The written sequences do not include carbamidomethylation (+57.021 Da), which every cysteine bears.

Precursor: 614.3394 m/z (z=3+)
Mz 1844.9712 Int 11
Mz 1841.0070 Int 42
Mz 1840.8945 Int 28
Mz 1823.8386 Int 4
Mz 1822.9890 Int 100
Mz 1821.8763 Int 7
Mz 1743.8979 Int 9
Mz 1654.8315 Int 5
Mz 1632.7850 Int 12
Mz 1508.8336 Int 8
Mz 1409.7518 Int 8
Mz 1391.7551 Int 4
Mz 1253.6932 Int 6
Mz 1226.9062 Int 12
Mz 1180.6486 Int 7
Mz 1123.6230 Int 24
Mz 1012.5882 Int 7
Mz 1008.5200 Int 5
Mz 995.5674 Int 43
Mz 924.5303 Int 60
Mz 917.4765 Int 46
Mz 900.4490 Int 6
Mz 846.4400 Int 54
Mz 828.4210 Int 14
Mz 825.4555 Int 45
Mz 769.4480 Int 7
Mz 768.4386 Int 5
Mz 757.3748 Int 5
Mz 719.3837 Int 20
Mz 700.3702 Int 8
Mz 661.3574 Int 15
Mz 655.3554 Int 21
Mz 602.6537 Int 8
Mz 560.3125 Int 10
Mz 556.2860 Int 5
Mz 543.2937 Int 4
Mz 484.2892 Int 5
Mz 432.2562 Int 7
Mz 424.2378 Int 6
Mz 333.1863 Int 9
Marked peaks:
ion	m/z
y(3)	333.1863
y(4)	432.2562
y(5)	560.3125
y(6)	661.3574
y(8)	846.4400
y(9)	917.4765
b(5)	556.2860
b(6)	655.3554
b(7)	768.4386
b(8)	825.4555
b(9)	924.5303
b(10)	995.5674
b(11)	1123.6230
b(12)	1180.6486
b(14)	1409.7518
b(15)	1508.8336
y(5)-NH3	543.2937
y(7)-H2O	700.3702
y(8)-H2O	828.4210
y(9)-NH3	900.4490
b(14)-H2O	1391.7551
prec	1841.0070
Likeliest peptide: VAHTFVIGVAQGTQVTGR (99%)
Formula: C81H133N25O24
Backbone bonds with an ion: 11 of 17
From protein: Proliferation-associated protein 2G4 (Pa2g4, P50580)
Species: Mus musculus
Precursor neutral mass: 1839.996 Da
Cleavage: one end was not made by the enzyme

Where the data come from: Species of origin: Mus musculus. Digested with trypsin. Which instrument? timsTOF Pro. Note that fragments of known charge are reported as if singly charged.